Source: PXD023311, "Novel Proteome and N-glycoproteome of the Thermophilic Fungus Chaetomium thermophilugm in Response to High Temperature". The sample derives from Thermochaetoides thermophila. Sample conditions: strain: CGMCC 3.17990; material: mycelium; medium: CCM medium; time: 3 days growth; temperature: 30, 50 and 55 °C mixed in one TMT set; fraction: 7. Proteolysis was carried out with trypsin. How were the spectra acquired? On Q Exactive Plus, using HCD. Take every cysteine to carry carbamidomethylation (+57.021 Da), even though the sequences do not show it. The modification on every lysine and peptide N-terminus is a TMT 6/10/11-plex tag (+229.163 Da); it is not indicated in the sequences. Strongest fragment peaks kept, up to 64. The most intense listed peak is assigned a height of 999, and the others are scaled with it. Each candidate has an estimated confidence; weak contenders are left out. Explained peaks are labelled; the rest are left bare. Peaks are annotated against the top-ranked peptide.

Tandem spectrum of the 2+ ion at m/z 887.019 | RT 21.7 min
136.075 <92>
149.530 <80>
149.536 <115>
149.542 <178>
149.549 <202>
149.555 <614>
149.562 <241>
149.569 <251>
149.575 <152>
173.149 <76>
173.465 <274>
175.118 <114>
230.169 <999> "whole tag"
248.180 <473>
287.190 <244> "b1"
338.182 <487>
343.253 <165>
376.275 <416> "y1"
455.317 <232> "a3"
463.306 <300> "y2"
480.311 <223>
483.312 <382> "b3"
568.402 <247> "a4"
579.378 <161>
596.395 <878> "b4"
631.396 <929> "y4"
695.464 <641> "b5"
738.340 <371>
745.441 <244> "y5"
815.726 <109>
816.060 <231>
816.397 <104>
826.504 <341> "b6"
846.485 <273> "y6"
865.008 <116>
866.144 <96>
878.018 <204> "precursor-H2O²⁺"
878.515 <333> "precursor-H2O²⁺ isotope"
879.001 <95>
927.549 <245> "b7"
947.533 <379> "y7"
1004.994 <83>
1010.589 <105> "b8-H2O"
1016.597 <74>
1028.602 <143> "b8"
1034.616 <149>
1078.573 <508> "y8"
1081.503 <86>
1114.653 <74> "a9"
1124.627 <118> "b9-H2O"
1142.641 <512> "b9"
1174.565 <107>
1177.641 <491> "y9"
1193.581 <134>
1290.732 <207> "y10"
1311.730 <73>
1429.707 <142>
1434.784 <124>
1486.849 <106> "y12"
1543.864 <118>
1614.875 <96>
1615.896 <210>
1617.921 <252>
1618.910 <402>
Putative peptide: GPVIVMTTNPASK
Confidence in the match: 0.99
Mods: only the fixed ones
Cleavages seen: 10 of 12
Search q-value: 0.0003
From protein: Pyridoxamine 5'-phosphate oxidase-like protein (CTHT_0001150, G0RYZ8)
Location: 49-61
Neutral mass: 1772.023 Da
Order taken from the database: P2-V3, P10-A11